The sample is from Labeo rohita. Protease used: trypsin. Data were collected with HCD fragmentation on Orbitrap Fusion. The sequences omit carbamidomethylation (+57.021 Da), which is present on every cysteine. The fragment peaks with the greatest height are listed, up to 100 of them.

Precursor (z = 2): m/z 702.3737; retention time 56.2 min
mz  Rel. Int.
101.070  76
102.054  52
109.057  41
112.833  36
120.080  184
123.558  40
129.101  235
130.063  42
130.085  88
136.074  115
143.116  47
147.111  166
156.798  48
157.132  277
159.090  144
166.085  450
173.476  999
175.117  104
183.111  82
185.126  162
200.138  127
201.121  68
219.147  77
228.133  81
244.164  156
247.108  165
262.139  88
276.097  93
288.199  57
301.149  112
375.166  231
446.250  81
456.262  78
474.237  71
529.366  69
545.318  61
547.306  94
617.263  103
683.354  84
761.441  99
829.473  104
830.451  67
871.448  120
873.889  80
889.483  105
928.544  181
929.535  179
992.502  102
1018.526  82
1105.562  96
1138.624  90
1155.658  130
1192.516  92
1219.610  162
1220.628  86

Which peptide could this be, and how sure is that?
#1 ALNSEQLTTLADK 99%

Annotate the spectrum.
157.132  a2
129.101  y1-H2O
147.111  y1
185.126  b2
1219.610  y11
889.483  y8
761.441  y7
1105.562  y10
547.306  y5
262.139  y2
130.085  y1-NH3
1018.526  y9
446.250  y4
101.070  imm. Q
102.054  imm. E
Likely co-fragmented peptide: VM(ox)QVVNADAIVVK/2 at m/z 701.39, with b2 247.108, b3 375.166, b4 474.237, y5 529.366, y8 829.473, y9 928.544, y11 1155.658